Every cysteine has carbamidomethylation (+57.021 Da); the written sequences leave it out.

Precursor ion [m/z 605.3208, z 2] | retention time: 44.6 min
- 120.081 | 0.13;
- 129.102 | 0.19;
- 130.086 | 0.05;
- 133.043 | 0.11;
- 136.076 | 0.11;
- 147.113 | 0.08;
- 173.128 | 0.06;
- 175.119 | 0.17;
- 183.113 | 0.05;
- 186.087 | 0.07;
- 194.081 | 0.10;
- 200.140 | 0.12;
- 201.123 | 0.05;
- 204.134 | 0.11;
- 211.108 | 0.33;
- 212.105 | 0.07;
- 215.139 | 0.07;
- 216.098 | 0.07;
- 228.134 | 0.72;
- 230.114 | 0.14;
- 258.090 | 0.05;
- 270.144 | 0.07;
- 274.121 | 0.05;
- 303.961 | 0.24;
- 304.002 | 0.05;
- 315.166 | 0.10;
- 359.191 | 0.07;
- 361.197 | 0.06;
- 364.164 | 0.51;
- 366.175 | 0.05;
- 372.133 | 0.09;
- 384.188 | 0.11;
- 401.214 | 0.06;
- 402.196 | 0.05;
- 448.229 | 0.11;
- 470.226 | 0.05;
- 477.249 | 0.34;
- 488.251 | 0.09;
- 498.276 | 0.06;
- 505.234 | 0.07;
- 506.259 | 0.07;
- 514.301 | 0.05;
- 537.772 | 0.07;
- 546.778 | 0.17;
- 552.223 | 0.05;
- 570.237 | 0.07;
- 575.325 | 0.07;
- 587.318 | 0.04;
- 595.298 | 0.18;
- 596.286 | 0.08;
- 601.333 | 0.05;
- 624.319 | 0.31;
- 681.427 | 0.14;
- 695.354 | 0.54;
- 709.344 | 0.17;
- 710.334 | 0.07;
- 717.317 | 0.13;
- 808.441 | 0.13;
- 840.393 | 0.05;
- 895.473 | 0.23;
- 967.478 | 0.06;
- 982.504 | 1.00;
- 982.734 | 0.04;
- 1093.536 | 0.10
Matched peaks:
| m/z | ion |
|---|---|
| 147.113 | y_1 |
| 204.134 | y_2 |
| 364.164 | y_3 |
| 477.249 | y_4 |
| 624.319 | y_5 |
| 695.354 | y_6 |
| 808.441 | y_7 |
| 895.473 | y_8 |
| 982.504 | y_9 |
| 228.134 | b_2 |
| 315.166 | b_3 |
| 402.196 | b_4 |
| 129.102 | y_1-18 |
| 130.086 | y_1-17 |
| 1093.536 | y_10-17 |
| 546.778 | y_10-18^2 |
| 211.108 | b_2-17 |
| 384.188 | b_4-18 |
| 200.140 | a_2 |
| 173.128 | SI-28 internal |
| 183.113 | SI-18 internal |
| 201.123 | SI internal |
| 216.098 | QS internal |
| 274.121 | LC internal |
| 359.191 | SSIA internal |
| 120.081 | imm(F) |
| 133.043 | imm(C(cam)) |
Interpretation: VQSSIAFLCGK, 0.99
PTMs: only the fixed ones; Elemental formula: C53H88N14O16S; Theoretical neutral mass: 1208.6223 Da; Mass error: +3.9 ppm; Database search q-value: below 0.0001

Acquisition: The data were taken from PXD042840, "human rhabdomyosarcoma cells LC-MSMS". The analysed material came from Homo sapiens. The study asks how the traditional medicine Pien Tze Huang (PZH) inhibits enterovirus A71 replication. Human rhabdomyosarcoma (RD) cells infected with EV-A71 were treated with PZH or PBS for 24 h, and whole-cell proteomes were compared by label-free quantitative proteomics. Recorded for this sample: run type: blank. Digested with trypsin. Instrument: Q Exactive HF (fragmentation by HCD).